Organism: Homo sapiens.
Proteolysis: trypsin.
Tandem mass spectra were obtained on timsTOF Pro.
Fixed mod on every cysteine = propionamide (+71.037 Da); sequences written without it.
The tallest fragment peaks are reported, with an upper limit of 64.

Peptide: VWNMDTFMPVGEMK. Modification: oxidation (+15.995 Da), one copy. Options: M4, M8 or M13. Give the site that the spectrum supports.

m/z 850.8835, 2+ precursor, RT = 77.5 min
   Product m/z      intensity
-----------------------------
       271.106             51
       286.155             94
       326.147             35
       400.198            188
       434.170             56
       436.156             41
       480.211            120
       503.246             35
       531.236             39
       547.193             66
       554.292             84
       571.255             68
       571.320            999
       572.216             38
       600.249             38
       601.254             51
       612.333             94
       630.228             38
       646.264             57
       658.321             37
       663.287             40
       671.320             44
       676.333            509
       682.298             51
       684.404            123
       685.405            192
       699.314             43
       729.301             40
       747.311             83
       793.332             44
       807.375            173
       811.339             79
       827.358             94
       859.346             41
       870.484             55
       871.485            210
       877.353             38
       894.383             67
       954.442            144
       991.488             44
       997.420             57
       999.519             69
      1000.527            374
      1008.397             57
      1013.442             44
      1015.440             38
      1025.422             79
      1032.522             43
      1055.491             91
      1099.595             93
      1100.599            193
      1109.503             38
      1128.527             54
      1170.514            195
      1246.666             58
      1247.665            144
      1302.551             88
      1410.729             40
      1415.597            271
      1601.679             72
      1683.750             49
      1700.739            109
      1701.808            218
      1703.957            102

Localized to M13: VWNMDTFMPVGEM[Oxidation]K. It is M13, and not M8, that fits y4 at 480.211, y6 at 676.333 and b8 at 1025.422. The fragment evidence, y6 at 676.333, y7 at 807.375 and y10 at 1170.514, agrees with M13 but not with M4.

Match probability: 99%
Fragment matches:
* 480.211 = y4
* 676.333 = y6
* 807.375 = y7
* 954.442 = y8
* 1055.491 = y9
* 1170.514 = y10
* 1415.597 = y12
* 1601.679 = y13
* 286.155 = b2
* 400.198 = b3
* 531.236 = b4
* 646.264 = b5
* 747.311 = b6
* 894.383 = b7
* 1025.422 = b8
* 612.333 = y6-CH4SO
* 658.321 = y6-H2O
* 991.488 = y9-CH4SO
* 729.301 = b6-H2O
* 877.353 = b7-NH3
* 1008.397 = b8-NH3
* 503.246 = a4
* 997.420 = a8
* 1700.739 = parent
* 547.193 = internal-WNMD